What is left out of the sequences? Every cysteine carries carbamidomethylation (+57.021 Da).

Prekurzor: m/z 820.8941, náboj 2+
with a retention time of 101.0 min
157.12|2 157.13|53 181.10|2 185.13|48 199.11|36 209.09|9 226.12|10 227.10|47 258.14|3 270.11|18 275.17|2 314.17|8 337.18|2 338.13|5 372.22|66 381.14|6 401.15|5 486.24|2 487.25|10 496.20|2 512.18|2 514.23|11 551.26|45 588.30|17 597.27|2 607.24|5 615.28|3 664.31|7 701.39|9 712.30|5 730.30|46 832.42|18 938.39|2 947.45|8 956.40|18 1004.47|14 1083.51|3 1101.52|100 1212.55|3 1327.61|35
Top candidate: ALEPEPGDMLTDPQK, firm, 99%
Precursor error: -1.6 ppm
Bond coverage: 10 of 14
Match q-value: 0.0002
Measured neutral mass: 1639.774 Da
Peaks accounted for:
1101.52 y10
372.22 y3
157.13 a2
185.13 b2
227.10 int. EP
551.26 y10++
199.11 int. EP-CO
1327.61 y12
270.11 int. PGD
832.42 y7
588.30 y5
1004.47 y9
514.23 int. PGDML
487.25 y4
226.12 int. PQ
209.09 int. EP-H2O
947.45 y8
314.17 b3
664.31 y12++
401.15 int. PGDM
258.14 y2-NH3
1212.55 y11-H2O
615.28 int. PGDMLT
1083.51 y10-H2O
275.17 y2
496.20 int. PEPGD

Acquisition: The sample: organism: Synechococcus sp; material: cells; medium: Aquil synthetic seawater. The proteins were cleaved with trypsin. For these measurements the instrument was Q Exactive.